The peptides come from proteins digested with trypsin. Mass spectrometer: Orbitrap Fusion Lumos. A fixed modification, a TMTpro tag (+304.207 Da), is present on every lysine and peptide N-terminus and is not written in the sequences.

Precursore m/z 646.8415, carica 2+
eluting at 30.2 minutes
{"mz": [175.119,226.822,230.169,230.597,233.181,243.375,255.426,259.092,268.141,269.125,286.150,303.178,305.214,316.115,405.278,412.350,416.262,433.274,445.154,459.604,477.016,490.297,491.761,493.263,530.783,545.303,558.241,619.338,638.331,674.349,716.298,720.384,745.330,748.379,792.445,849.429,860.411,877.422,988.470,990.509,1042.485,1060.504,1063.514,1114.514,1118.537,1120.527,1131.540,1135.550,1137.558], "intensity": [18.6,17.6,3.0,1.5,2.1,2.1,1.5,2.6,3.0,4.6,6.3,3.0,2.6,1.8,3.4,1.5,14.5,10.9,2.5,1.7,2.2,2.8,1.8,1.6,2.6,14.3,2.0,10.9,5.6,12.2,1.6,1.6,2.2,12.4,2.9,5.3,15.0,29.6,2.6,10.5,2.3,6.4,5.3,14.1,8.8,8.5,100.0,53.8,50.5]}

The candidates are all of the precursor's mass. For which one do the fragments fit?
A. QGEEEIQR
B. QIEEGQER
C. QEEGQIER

Candidate A: QGEEEIQR.

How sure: 99%
What each peak is: 175.119 = y1, 303.178 = y2, 416.262 = y3, 545.303 = y4, 674.349 = y5, 860.411 = y7, 433.274 = b1, 490.297 = b2, 619.338 = b3, 748.379 = b4, 877.422 = b5, 990.509 = b6, 286.150 = y2-NH3, 405.278 = a1, 720.384 = a4, 849.429 = a5, 638.331 = p-NH3(2+), 316.115 = internal GEE, 445.154 = internal GEEE, 305.214 = tag ion